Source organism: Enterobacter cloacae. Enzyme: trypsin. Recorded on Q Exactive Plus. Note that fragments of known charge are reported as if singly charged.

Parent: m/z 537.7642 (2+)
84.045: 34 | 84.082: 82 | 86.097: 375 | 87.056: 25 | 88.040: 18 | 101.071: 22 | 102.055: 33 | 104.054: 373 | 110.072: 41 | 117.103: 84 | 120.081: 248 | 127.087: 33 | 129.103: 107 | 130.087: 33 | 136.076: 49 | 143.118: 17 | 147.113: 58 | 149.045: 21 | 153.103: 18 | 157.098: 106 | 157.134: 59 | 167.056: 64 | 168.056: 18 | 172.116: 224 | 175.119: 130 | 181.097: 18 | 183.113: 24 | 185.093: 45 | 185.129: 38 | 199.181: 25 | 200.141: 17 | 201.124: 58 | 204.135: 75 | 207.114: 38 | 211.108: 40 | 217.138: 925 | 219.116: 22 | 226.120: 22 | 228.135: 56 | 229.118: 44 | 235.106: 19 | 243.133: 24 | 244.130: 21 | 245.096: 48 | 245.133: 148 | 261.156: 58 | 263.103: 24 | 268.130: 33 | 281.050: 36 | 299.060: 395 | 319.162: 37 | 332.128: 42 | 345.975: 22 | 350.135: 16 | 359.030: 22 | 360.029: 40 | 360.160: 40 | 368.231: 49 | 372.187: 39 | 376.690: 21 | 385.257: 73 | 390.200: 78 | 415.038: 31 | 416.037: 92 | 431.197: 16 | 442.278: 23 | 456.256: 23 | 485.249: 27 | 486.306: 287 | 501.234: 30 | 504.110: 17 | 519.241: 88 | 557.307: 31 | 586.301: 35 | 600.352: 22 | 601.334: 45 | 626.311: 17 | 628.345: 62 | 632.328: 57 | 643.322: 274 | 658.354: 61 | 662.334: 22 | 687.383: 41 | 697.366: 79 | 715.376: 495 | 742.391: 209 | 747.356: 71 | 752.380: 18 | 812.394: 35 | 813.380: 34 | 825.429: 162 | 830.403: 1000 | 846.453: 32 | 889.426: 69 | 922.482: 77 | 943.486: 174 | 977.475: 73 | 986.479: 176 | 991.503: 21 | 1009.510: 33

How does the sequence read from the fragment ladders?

The 2+ precursor at m/z 537.7642 corresponds to a neutral mass of 1073.514 Da.

y series read C-terminus first; origin at water plus a proton (19.018):
y1 175.119: +156.101 = R
y3 385.257: +210.138 = a gap that fits L/I + P (order open)
y4 486.306: +101.049 = T
y5 601.334: +115.028 = D
y6 658.354: +57.020 = G
y7 715.376: +57.022 = G
y8 830.403: +115.027 = D
y9 943.486: +113.083 = L/I
Last y ion to whole peptide (MH+): 131.04 = M

Stepping through the b ions from the N-terminus, beginning from a proton (1.007):
b2 245.133: +244.126 = a gap that fits F + P, or L/I + M (order open)
b3 360.160: +115.027 = D

That gives MLDGGDT(210.138 Da)R; these steps do not settle the rest. I and L are not distinguished.

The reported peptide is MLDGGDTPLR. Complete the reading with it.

Gap 210.138 -> PL (210.137)
Peptide mass: 1073.518 Da (calculated).

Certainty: 0.99
Fragment assignments: 175.119 y1; 385.257 y3; 486.306 y4; 601.334 y5; 658.354 y6; 715.376 y7; 830.403 y8; 943.486 y9; 245.133 b2; 360.160 b3; 368.231 y3-NH3; 697.366 y7-H2O; 812.394 y8-H2O; 813.380 y8-NH3; 217.138 a2; 201.124 internal LD-CO; 229.118 internal LD; 86.097 immonium L/I; 88.040 immonium D; 104.054 immonium M